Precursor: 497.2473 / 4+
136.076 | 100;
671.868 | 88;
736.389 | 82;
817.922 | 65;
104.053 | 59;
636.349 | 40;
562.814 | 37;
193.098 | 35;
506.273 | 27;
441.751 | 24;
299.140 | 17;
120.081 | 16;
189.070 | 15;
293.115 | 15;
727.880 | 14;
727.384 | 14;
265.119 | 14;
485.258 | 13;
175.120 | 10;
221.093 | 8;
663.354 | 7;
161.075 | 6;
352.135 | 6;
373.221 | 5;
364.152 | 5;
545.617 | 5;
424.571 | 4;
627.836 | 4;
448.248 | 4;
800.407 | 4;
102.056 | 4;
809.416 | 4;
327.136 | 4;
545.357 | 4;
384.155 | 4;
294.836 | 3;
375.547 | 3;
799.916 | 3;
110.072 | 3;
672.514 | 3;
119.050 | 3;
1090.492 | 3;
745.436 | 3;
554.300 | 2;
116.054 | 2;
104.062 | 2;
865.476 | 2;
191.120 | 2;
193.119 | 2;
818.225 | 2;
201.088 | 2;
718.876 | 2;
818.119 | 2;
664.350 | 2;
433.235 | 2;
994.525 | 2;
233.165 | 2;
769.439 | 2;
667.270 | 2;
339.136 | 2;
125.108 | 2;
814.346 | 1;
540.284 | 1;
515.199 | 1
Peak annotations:
175.120,y1 +R
545.357,y4 +TLR
745.436,y6 +AE
373.221,y6++
441.751,y7++ +H
294.836,y7+++
506.273,y8++ +E
562.814,y9++ +L
375.547,y9+++
636.349,y10++ +F
424.571,y10+++
671.868,y11++ +A
448.248,y11+++
736.389,y12++ +E
817.922,y13++ +Y
545.617,y13+++
189.070,b2 +MG
352.135,b3 +Y
515.199,b4 +Y
865.476,y7-NH3
433.235,y7-NH3++
554.300,y9-NH3++
627.836,y10-NH3++
663.354,y11-NH3++
727.384,y12-H2O++
727.880,y12-NH3++
809.416,y13-NH3++
161.075,a2
193.098,int(GY-CO)
201.088,int(EA)
221.093,int(GY)
265.119,int(YE-CO)
293.115,int(YE)
299.140,int(YY-CO)
327.136,int(YY)
364.152,int(YEA)
384.155,int(GYY)
102.056,imm E
104.053,imm M
110.072,imm H
120.081,imm F
136.076,imm Y
Interpretation: MGYYEAFLEHAETLRR
ID confidence: confident
Molecular formula: C89H132N24O26S
Calculated mass: 1984.9465 Da
Error: +6.8 ppm
Bond coverage: 11 of 15
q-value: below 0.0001
Organism: Nitratidesulfovibrio vulgaris
Order not fixed by the main ion series: M1-G2, A11-E12, T13-R15

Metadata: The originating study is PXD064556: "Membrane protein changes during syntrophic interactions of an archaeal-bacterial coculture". The study's record names Nitratidesulfovibrio vulgaris str. Hildenborough and Methanococcus maripaludis S2. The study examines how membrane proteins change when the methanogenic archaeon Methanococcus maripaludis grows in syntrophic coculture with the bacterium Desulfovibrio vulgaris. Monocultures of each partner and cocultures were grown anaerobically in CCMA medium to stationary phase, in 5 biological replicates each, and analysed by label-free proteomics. Digest: trypsin. Instrument: Orbitrap Exploris 480 (fragmentation by HCD).